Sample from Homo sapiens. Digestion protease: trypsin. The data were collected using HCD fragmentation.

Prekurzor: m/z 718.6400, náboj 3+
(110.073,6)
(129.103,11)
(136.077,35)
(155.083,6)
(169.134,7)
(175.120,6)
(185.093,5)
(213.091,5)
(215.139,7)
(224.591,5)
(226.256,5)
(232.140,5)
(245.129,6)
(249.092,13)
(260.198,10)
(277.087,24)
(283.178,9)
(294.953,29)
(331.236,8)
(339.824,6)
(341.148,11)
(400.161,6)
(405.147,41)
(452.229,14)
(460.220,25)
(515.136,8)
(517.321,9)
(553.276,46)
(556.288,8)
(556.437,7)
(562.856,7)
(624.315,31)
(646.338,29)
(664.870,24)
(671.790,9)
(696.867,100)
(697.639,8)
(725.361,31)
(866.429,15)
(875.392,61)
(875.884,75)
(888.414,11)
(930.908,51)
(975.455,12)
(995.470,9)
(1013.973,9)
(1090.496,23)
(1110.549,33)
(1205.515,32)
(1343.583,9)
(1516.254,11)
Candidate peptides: {"M(+15.99)EQPFYHDDSYTATGYGR": "firm"}
Bonds covered: 12 of 17
Peak labels: 110.073 imm(H), 136.077 imm(Y), 175.120 y1, 232.140 y2, 245.129 int(PF), 249.092 a2, 277.087 b2, 341.148 b3-CH4SO, 405.147 b3, 452.229 y4, 553.276 y5, 624.315 y6, 671.790 y12 2+, 725.361 y7, 875.392 y15 2+, 930.908 y16-NH3 2+, 975.455 y9, 1090.496 y10, 1205.515 y11